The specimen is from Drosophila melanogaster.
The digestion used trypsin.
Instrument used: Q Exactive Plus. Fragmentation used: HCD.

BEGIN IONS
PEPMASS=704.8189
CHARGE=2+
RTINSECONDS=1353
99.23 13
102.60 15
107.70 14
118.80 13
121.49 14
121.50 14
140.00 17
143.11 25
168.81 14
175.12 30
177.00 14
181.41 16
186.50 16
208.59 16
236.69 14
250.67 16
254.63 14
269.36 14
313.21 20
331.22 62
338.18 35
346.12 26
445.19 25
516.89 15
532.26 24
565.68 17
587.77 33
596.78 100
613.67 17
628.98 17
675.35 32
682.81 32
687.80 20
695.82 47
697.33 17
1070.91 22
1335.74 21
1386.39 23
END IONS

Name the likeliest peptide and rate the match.
TDEVSSDASADRR [0.99]

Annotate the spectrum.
[(596.78, "y11(2+)"), (331.22, "y2"), (695.82, "precursor-H2O(2+)"), (338.18, "y6(2+)"), (587.77, "y11-H2O(2+)"), (675.35, "y6"), (175.12, "y1"), (346.12, "b3"), (445.19, "b4"), (532.26, "y10(2+)"), (313.21, "y2-H2O")]

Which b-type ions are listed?
b3 and b4.

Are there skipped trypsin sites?
The sequence shows 1: after R12.

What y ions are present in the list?
y1, y2, y6, y10 and y11.

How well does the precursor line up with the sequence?
We calculate m/z 704.8186, so the error is +0.4 ppm.